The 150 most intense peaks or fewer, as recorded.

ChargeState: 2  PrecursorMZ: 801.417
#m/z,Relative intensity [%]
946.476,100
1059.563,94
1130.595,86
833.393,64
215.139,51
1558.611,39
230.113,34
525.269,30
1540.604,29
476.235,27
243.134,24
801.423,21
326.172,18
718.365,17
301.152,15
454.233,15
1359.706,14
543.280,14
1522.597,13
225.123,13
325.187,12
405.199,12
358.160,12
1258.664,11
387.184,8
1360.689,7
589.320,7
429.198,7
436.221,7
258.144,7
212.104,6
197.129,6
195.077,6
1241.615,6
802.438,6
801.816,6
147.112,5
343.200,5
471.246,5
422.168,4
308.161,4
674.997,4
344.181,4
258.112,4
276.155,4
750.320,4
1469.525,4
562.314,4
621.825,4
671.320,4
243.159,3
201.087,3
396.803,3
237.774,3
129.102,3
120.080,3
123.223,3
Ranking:
1. ELTQALLDELAEEK, probability 0.99
Monoisotopic mass: 1600.8196 Da; Taxon: Trichoplusia ni; Order taken from the database: E1-L2
Interpreted peaks:
  129.102 y1-H2O
  147.112 y1
  201.087 int. AE
  212.104 int. TQ-H2O
  215.139 a2
  225.123 b2-H2O
  230.113 int. TQ
  243.134 b2
  258.144 y2-H2O
  276.155 y2
  301.152 int. TQA
  325.187 int. LTQ-H2O
  326.172 b3-H2O
  343.200 int. LTQ
  344.181 b3
  358.160 int. LDE
  387.184 y3-H2O
  405.199 y3
  429.198 int. DELA
  454.233 b4-H2O
  471.246 int. LLDE
  476.235 y4
  525.269 b5-H2O
  543.280 b5
  589.320 y5
  718.365 y6
  801.423 precursor^2
  833.393 y7
  946.476 y8
  1059.563 y9
  1130.595 y10
  1241.615 y11-NH3
  1258.664 y11
  1359.706 y12

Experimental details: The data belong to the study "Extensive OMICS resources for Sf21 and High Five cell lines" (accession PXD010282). Organisms in this study: Spodoptera frugiperda and Trichoplusia ni. The sample: strain: High Five; material: cells; extract: tryptic peptides, high pH reversed-phase prefractionated; method: MaxQuant Andromeda peak list, HCD FTMS. enzyme=trypsin. The software merged each recognised isotope cluster into one peak at charge 1.